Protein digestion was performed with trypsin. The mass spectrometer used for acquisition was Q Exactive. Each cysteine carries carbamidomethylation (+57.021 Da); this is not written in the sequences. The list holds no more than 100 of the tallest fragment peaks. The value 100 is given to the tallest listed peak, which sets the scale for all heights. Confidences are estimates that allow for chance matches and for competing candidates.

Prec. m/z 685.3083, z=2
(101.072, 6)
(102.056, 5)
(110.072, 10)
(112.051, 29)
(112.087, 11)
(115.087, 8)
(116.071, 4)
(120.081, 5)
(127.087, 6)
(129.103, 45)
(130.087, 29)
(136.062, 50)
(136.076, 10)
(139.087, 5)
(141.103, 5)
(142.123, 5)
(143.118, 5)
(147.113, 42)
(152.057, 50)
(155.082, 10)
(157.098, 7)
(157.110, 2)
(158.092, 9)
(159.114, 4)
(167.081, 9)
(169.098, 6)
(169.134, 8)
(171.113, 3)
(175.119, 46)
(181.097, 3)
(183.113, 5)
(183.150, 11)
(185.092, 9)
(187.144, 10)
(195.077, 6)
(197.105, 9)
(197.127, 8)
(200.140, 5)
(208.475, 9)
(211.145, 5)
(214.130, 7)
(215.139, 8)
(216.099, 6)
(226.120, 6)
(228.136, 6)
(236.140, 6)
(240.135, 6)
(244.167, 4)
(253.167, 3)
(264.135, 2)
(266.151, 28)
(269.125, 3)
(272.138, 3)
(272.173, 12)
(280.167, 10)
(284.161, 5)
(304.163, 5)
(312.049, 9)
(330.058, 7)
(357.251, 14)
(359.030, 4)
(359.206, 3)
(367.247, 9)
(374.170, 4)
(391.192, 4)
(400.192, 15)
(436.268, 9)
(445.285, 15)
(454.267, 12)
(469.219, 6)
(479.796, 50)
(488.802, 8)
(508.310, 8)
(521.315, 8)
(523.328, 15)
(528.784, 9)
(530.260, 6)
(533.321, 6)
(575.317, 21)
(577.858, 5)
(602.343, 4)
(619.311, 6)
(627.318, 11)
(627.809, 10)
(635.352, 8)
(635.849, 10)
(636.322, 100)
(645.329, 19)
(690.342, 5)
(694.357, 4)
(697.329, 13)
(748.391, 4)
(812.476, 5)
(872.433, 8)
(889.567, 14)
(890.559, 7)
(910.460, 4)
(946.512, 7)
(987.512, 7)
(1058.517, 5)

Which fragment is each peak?
* 175.119 = y_1 +R
* 304.163 = y_2 +E
* 391.192 = y_3 +S
* 575.317 = y_5 +AL
* 690.342 = y_6 +D
* 214.130 = b_2 +GR
* 400.192 = b_4 +AD
* 157.110 = y_1-18
* 158.092 = y_1-17
* 374.170 = y_3-17
* 872.433 = y_8-98
* 1058.517 = y_10-98
* 197.105 = b_2-17
* 469.219 = b_5-98
* 697.329 = b_7-98
* 636.322 = precursor-98(2+)
* 102.056 = Imm-E
* 112.087 = Imm-R-17

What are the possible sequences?
GRADS(+79.97)LDALSER
Estimated probability: 0.99

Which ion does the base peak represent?
At m/z 636.322: precursor-98(2+), corresponding to the whole peptide after loss of phosphoric acid.